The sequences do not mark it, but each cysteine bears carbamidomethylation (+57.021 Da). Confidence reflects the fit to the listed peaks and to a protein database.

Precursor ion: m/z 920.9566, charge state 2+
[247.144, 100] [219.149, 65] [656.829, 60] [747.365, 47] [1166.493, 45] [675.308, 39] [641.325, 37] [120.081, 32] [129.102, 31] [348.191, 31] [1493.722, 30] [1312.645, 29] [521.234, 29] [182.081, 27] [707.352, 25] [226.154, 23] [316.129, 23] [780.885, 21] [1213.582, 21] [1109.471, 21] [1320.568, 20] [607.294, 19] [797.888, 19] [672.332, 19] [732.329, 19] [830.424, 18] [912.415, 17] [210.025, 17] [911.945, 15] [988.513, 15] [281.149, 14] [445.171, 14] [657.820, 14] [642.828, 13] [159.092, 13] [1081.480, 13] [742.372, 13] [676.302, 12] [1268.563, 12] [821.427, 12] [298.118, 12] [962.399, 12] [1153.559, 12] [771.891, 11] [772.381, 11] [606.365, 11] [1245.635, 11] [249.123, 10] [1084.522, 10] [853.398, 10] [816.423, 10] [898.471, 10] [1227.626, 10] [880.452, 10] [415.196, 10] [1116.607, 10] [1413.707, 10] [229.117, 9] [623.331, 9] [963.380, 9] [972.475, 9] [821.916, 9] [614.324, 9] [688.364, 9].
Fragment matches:
120.08: immonium F
159.09: immonium W
182.08: y1
219.15: a2
226.15: int PK
229.12: int EV
247.14: b2
249.12: int FT
281.15: y2
298.12: int EW-H2O
316.13: int EW
348.19: b3
415.20: int WEV
445.17: int EWE
614.32: b12-H2O 2+
623.33: b12 2+
688.36: b6
707.35: b13-H2O 2+
747.37: y13 2+
771.89: b14-H2O 2+
772.38: b14-NH3 2+
780.89: b14 2+
797.89: y14 2+
821.92: b15-NH3 2+
830.42: b15 2+
853.40: y6
911.95: parent-H2O 2+
988.51: b10
1116.61: b11
1153.56: y10
1227.63: b12-H2O
1245.64: b12
1268.56: y11
1413.71: b13-H2O
1493.72: y13
Peptide call: VFTPKDGSGVKEWEVY (0.99)
Chemical formula: C86H125N19O26 | Calculated mass: 1839.9043 Da | Intensity explained: 55% | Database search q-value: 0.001 | Species: Homo sapiens | Precursor neutral mass: 1839.899 Da | Cleavage: one end was not made by the enzyme | Residues whose order the peaks leave open: V1-F2, P4-K5, G7-V10, W13-E14

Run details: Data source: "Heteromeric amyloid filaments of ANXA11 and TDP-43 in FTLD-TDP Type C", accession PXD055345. Sampled organism(s): Homo sapiens. Experimental condition: material: prefrontal cortex, sarkosyl-insoluble filament extract; clinical group: FTLD-TDP type C; extract: sarkosyl-insoluble, chymotrypsin digest; fraction: 4. The digesting enzyme was chymotrypsin. The fragmentation method was HCD, and the measurements were made on Q Exactive Plus.